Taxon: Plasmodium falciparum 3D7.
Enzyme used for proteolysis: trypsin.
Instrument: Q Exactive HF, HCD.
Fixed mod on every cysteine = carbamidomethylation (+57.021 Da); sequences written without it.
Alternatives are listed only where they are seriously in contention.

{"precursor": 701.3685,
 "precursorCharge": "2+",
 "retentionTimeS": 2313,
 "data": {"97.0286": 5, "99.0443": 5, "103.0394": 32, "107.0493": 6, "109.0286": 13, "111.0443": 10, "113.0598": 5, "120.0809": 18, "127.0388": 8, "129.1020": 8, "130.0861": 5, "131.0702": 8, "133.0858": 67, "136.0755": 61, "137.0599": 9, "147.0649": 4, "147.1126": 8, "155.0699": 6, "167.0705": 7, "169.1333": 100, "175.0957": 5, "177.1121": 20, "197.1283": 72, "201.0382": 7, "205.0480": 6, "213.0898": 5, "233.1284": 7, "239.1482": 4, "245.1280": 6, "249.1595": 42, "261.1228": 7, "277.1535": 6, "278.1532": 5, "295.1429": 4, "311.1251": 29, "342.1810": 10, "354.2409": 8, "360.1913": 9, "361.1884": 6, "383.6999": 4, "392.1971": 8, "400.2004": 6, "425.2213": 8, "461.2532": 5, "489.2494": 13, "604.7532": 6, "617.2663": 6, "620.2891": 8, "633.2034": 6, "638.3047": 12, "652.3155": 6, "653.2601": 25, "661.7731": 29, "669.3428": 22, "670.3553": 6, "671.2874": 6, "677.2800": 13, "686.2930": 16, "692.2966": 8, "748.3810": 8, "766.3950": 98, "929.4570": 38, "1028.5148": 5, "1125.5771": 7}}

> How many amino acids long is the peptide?
11 residues in total.

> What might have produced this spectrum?
1) YIPVYPPFFMK [99%]

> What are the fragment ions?
mz,ion
120.0809,imm F
129.1020,y1-H2O
130.0861,y1-NH3
136.0755,imm Y
147.1126,y1
249.1595,a2
261.1228,y2-NH3
277.1535,b2
278.1532,y2
342.1810,int PPF
360.1913,int PVY
383.6999,y6++
392.1971,int PFF
425.2213,y3
489.2494,int PPFF
620.2891,int PPFFM
652.3155,y5-NH3
669.3428,y5
766.3950,y6
929.4570,y7
1125.5771,y9

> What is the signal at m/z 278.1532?
The peak at m/z 278.1532 is assigned to y2, which represents the last 2 residues (MK), charge 1+.

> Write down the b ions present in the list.
b2.

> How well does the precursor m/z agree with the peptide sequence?
Calculated m/z 701.3674 implies an error of +1.6 ppm.